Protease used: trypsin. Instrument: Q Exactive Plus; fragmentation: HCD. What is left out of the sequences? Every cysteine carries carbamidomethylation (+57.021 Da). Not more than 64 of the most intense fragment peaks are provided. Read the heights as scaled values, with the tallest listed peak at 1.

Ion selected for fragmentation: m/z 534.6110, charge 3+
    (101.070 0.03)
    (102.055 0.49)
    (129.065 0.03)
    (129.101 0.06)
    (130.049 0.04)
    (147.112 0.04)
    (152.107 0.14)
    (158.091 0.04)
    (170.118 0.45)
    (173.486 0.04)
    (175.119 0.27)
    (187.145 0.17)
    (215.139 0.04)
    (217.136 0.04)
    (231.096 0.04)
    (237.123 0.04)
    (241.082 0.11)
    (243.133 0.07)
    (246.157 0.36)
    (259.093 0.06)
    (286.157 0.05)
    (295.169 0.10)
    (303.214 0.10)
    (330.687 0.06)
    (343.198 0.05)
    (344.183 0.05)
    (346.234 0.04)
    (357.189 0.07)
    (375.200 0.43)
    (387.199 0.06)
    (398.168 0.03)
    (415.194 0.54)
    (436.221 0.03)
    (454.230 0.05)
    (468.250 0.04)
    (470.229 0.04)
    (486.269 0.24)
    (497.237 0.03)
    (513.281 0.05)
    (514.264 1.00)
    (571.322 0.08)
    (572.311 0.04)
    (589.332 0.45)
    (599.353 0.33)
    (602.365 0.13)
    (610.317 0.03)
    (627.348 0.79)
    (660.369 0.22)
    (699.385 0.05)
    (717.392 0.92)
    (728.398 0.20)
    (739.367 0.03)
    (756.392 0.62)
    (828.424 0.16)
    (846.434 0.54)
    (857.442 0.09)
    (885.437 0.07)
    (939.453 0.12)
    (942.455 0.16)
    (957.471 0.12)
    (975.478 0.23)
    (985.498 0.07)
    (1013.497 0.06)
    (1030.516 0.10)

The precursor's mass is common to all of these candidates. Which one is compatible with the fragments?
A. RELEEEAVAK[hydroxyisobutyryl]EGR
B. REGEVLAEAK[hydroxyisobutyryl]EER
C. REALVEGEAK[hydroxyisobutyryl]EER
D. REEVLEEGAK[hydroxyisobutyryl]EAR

D, which is REEVLEEGAK[hydroxyisobutyryl]EAR. Compare the matched b and y ions: 2 for A, 1 for B, 2 for C and 17 for D.

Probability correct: 90%
Peak identities: 101.070 [internal GA-CO], 102.055 [imm. E], 129.065 [internal GA], 158.091 [y1-NH3], 175.119 [y1], 215.139 [internal LE-CO], 231.096 [internal EE-CO], 241.082 [internal EE-H2O], 243.133 [internal LE], 246.157 [y2], 259.093 [internal EE], 295.169 [y4++], 330.687 [y5++], 343.198 [internal GAK[hydroxyisobutyryl]], 344.183 [internal K[hydroxyisobutyryl]E], 357.189 [y3-H2O], 375.200 [y3], 387.199 [a3], 398.168 [b3-NH3], 415.194 [b3], 486.269 [a4], 497.237 [b4-NH3], 514.264 [b4], 571.322 [y4-H2O], 572.311 [y4-NH3], 589.332 [y4], 599.353 [a5], 610.317 [b5-NH3], 627.348 [b5], 660.369 [y5], 699.385 [y6-H2O], 717.392 [y6], 728.398 [a6], 739.367 [b6-NH3], 756.392 [b6], 828.424 [y7-H2O], 846.434 [y7], 857.442 [a7], 885.437 [b7], 942.455 [b8], 957.471 [y8-H2O], 975.478 [y8], 985.498 [a9], 1013.497 [b9]